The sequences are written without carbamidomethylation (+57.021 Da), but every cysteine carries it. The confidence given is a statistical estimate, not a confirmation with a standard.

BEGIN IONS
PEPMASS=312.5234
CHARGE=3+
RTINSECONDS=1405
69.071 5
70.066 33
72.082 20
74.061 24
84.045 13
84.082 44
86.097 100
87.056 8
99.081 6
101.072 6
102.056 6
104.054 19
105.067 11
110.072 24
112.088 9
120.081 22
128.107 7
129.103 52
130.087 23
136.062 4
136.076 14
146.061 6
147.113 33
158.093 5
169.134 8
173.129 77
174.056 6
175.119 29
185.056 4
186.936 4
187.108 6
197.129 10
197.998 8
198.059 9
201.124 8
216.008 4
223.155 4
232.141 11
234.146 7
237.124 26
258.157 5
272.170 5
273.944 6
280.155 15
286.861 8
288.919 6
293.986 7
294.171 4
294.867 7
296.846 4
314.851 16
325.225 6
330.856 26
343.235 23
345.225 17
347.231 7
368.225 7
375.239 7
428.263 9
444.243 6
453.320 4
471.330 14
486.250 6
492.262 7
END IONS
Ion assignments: y1+ +K 147.113, y1++ 74.061, y3+ +PV 343.235, y4+ +K 471.330, y6++ +TY 368.225, b2+ +SI 201.124, y1-H2O+ 129.103, y1-NH3+ 130.087, y3-H2O+ 325.225, y4-H2O+ 453.320, a2+ 173.129, imm. P 70.066, imm. V 72.082, imm. K-NH3 84.082, imm. L/I 86.097, imm. Y 136.076
Rank 1: SITYKPVK (probable, 90%)
PTMs: none; Molecular formula: C44H74N10O12; Protein match: Small ribosomal subunit protein uS19 (RPS15, P62841); Residues: 120-127; Peptide ends: one end was not made by the enzyme

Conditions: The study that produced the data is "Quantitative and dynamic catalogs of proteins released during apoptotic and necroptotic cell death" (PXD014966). Species sampled: Homo sapiens. Recorded for this sample: time: 3 h; method: label-free. Protein digestion was performed with trypsin. Fragmented by HCD.